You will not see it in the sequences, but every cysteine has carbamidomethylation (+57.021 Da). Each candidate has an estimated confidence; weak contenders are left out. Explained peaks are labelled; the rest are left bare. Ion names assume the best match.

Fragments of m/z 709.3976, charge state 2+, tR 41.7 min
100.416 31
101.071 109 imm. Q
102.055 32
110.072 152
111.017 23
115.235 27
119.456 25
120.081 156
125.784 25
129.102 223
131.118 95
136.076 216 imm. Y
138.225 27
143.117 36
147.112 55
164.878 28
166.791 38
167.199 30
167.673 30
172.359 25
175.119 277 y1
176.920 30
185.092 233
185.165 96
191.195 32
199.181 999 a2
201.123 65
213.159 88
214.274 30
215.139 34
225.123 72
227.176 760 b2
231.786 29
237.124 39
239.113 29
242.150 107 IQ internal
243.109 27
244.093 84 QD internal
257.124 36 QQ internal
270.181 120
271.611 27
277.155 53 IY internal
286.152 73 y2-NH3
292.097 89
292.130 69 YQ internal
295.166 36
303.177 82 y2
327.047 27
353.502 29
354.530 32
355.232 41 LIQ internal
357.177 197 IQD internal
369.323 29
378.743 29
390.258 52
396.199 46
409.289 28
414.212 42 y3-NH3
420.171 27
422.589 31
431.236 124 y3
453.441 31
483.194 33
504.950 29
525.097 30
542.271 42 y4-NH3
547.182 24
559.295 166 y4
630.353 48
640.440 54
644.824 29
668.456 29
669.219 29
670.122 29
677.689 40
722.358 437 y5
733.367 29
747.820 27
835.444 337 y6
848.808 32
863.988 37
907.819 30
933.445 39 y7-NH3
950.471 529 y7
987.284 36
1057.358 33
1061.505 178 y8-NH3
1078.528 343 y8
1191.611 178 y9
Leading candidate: LLIQDIYQQQR
Confidence: 99%
Modifications: none | Chemical formula: C63H104N18O19 | Calculated monoisotopic mass: 1416.7725 Da | Intensity explained: 64% | Order taken from the database: none

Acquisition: Sample from Homo sapiens. The sample: clinical group: histologically normal; time: adult; material: B cells; extract: basic reversed-phase peptide fractionation; method: basic reversed-phase fractionation, LTQ Orbitrap Velos; fraction: 06. Note that fragmentation was by HCD.